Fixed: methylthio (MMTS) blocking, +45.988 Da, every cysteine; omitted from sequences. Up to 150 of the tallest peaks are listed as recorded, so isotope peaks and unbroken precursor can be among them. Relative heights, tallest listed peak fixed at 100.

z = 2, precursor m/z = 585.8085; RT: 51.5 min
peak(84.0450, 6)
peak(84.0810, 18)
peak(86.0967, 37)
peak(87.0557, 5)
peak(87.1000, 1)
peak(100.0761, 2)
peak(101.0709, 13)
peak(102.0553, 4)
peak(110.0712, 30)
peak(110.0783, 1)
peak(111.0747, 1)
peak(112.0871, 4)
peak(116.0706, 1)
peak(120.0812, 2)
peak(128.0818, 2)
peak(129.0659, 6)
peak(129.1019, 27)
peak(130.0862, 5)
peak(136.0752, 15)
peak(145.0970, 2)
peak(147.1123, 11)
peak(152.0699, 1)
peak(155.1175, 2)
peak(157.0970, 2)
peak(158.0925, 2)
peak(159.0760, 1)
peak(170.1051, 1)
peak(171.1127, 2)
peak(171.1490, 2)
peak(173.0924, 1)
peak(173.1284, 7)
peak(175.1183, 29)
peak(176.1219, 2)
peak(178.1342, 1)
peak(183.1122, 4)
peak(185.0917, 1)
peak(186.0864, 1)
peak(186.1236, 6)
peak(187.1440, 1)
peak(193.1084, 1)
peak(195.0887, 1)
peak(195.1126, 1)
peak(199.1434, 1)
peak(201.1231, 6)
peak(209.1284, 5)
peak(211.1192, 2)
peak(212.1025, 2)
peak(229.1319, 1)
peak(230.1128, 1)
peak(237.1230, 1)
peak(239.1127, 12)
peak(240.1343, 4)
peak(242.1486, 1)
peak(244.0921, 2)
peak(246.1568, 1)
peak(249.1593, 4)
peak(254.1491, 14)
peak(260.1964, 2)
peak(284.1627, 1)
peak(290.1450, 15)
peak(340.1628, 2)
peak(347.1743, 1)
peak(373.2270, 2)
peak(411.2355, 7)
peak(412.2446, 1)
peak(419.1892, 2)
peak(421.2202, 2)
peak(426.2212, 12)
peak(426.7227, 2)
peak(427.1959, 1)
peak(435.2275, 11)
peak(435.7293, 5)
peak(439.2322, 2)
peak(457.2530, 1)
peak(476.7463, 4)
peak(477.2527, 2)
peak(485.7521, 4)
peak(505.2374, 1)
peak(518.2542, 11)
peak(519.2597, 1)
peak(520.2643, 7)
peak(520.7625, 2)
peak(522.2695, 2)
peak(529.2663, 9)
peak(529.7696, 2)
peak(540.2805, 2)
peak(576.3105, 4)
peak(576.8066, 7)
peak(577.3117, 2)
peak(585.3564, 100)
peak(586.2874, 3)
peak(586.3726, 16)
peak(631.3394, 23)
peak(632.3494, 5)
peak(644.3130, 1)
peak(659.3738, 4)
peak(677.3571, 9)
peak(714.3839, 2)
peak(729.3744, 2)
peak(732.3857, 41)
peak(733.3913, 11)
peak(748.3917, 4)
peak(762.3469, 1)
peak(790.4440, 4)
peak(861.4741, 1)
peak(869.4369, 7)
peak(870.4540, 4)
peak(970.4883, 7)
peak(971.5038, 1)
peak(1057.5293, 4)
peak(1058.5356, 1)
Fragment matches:
* 175.12 = y(1)
* 290.15 = y(2)
* 419.19 = y(3)
* 518.25 = y(4)
* 631.34 = y(5)
* 732.39 = y(6)
* 869.44 = y(7)
* 435.23 = y(7)^2
* 970.49 = y(8)
* 485.75 = y(8)^2
* 1057.53 = y(9)
* 529.27 = y(9)^2
* 201.12 = b(2)
* 439.23 = b(4)
* 540.28 = b(5)
* 158.09 = y(1)-NH3
* 714.38 = y(6)-H2O
* 426.22 = y(7)-H2O^2
* 476.75 = y(8)-H2O^2
* 520.26 = y(9)-H2O^2
* 183.11 = b(2)-H2O
* 284.16 = b(3)-H2O
* 421.22 = b(4)-H2O
* 522.27 = b(5)-H2O
* 173.13 = a(2)
* 411.24 = a(4)
* 576.81 = precursor-H2O^2
* 211.12 = internal TH-CO
* 239.11 = internal TH
* 340.16 = internal THT
* 427.20 = internal STHT
* 84.05 = immonium E-H2O
* 86.10 = immonium L/I
* 102.06 = immonium E
* 110.07 = immonium H
* 112.09 = immonium R-NH3
* 87.10 = immonium L/I 13C
* 111.07 = immonium H 13C
* 176.12 = y(1) 13C
* 426.72 = y(7)-H2O^2 13C
* 435.73 = y(7)^2 13C
* 477.25 = y(8)-H2O^2 13C
* 519.26 = y(4) 13C
* 520.76 = y(9)-H2O^2 13C
* 529.77 = y(9)^2 13C
* 577.31 = precursor-H2O^2 13C
* 733.39 = y(6) 13C
* 1058.54 = y(9) 13C
Match: ISTHTLVEDR - 99%
Precursor mass error: -1.4 ppm | Intensity explained: 51% | Bonds covered: 9 of 9 | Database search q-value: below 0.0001 | Protein match: Cell division control protein 10 (CDC10, P25342) | Location: 79-88 | Protein's organism: Saccharomyces cerevisiae | Neutral mass: 1169.602 Da | Order taken from the database: none

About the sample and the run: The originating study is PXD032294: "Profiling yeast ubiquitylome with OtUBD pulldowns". Organism: Saccharomyces cerevisiae. Experimental condition: material: whole cell lysate, affinity pulldown eluate; medium: YPD; time: mid-exponential phase. The enzyme used for digestion was trypsin. Source instrument: Q Exactive.